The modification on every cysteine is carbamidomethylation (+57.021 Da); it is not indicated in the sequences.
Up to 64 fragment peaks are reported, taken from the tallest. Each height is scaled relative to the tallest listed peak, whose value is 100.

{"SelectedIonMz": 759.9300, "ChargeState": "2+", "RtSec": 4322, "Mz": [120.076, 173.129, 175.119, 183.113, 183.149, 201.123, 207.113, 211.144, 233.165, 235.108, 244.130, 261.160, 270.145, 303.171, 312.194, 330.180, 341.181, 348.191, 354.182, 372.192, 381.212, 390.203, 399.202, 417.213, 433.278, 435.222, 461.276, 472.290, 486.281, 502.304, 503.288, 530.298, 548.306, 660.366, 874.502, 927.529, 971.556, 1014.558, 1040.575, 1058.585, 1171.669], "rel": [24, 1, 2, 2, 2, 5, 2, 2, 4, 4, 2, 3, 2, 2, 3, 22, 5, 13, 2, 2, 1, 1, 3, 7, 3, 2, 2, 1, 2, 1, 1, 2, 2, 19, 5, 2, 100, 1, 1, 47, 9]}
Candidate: LSFLSPITPSSTLR
How sure: near certain
Not ruled out: none found
PTMs: none
Calculated monoisotopic mass: 1517.8453 Da
Share of listed intensity explained: 81%
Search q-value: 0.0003
Protein: Glutaminase A (SMACR_02525, A0A8S8ZQD4)
Species: Sordaria macrospora
Observed mass: 1517.845 Da
Residues the ladder does not order: L1-S2, P9-L13
Fragment assignments: 175.119: y1; 660.366: y6; 381.212: y7++; 874.502: y8; 971.556: y9; 486.281: y9++; 1058.585: y10; 1171.669: y11; 201.123: b2; 348.191: b3; 461.276: b4; 548.306: b5; 1040.575: y10-H2O; 183.113: b2-H2O; 330.180: b3-H2O; 530.298: b5-H2O; 173.129: a2; 433.278: a4; 183.149: PI-CO internal; 207.113: SF-CO internal; 211.144: PI internal; 233.165: FL-CO internal; 235.108: SF internal; 261.160: FL internal; 312.194: PIT internal; 435.222: SFLS internal

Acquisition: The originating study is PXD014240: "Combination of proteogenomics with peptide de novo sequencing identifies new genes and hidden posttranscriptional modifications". The sample derives from Sordaria macrospora. Experimental condition: strain: R19027 (wild type); genotype: wild type; genome: PRJNA391581; material: mycelium; time: 7 days; medium: BMM liquid medium; method: trypsin digestion, pH 8. enzyme=trypsin.